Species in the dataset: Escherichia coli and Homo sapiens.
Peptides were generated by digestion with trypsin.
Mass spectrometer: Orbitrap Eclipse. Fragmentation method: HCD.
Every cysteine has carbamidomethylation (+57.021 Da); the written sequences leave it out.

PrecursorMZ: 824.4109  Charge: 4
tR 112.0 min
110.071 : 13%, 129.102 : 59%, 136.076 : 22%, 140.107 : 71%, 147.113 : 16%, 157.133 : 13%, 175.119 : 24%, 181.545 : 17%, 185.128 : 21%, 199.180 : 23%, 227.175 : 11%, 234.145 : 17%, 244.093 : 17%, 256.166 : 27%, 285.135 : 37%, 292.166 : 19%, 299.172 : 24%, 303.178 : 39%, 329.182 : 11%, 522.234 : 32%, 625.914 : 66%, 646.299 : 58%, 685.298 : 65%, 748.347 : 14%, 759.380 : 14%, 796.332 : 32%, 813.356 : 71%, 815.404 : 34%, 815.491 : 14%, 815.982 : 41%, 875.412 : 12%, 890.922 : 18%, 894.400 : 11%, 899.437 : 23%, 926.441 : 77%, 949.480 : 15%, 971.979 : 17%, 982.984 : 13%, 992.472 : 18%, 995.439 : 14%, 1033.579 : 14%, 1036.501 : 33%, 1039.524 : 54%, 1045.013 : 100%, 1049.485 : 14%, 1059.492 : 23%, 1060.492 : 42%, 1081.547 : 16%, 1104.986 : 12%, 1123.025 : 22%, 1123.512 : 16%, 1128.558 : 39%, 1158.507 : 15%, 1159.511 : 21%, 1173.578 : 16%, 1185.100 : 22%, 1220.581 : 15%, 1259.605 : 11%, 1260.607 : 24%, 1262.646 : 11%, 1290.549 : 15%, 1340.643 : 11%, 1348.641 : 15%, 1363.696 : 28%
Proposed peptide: YKPAVNQIECHPYLTQEK[+56.0262]LIQYCQSK
Confidence: 0.40
Observed mass: 3293.614 Da
Fragment annotation:
ion	m/z
y7	926.441
y6	813.356
y5	685.298
y1-H2O	129.102
y8	1039.524
b18 2+	1128.558
b17 2+	1036.501
y6-NH3	796.332
y4	522.234
b15-NH3 2+	899.437
b19 2+	1185.100
immonium Y	136.076
b2	292.166
b16 2+	971.979
y2	234.145
y1	147.113
immonium H	110.071
b11	1340.643